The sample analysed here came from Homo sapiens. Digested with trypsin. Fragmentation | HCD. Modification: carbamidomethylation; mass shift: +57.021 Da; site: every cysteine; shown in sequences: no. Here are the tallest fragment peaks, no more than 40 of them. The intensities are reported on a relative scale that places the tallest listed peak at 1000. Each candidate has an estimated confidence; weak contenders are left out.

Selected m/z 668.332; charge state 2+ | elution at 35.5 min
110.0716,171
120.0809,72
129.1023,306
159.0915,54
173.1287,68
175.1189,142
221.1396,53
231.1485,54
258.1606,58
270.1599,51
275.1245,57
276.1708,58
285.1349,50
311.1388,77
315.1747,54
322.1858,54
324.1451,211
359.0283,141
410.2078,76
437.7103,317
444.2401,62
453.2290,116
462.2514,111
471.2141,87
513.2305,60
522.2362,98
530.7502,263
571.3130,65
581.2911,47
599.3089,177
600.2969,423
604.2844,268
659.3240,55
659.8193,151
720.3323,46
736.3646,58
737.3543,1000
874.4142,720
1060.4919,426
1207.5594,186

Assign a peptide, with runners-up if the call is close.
{"KFWHHFMFR": 0.99}

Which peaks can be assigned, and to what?
737.3543,y5+
874.4142,y6+
1060.4919,y7+
600.2969,y4+
437.7103,y6++
604.2844,y8++
530.7502,y7++
324.1451,internal WH
1207.5594,y8+
599.3089,b4+
110.0716,imm(H)
659.8193,precursor-NH3++
175.1189,y1+
453.2290,y3+
462.2514,b3+
522.2362,y7-NH3++
471.2141,internal FWH
120.0809,imm(F)
571.3130,a4+
444.2401,b3-H2O+
736.3646,b5+
258.1606,b2-H2O+
276.1708,b2+
275.1245,internal HH
659.3240,precursor-H2O++
322.1858,y2+
159.0915,imm(W)
285.1349,internal HF
720.3323,y5-NH3+

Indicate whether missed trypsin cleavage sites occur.
Yes, 1: after K1.